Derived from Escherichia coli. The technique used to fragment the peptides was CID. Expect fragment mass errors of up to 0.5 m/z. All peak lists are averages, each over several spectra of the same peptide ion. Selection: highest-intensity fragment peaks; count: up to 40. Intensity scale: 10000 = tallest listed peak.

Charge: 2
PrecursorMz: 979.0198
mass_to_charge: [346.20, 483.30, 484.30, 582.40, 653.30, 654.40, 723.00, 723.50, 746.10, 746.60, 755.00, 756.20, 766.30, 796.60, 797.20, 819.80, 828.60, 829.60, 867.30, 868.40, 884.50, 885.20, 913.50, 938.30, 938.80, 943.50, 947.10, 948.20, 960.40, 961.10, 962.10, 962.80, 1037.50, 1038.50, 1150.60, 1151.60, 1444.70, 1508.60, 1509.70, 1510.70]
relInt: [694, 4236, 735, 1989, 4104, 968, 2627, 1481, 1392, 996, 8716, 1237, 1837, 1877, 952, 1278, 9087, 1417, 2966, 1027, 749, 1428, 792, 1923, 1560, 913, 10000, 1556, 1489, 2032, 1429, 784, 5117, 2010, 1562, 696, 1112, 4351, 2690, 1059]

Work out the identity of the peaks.
y(3) (346.20), y(4) (483.30), y(4) isotope (484.30), y(5) (582.40), y(6) (653.30), y(6) isotope (654.40), y(14)++ (755.00), y(7) (766.30), y(15)++ (828.60), y(8) (867.30), y(8) isotope (868.40), y(16)++ (885.20), b(9)-NH3 (960.40), y(10) (1037.50), y(10) isotope (1038.50), y(11) (1150.60), y(11) isotope (1151.60), y(14) (1508.60), y(14) isotope (1509.70)

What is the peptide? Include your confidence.
- STIFPNM[Oxidation]IGLTIAVHNGR (almost certain)

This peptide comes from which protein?
Small ribosomal subunit protein uS19 (rpsS, P0A7U3), residues 38 to 55.

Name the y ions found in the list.
y3, y4, y5, y6, y7, y8, y10, y11, y14, y15 and y16.

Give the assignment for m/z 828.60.
You are looking at y(15)++ at m/z 828.60, which corresponds to the last 15 residues (FPNMIGLTIAVHNGR), charge 2+.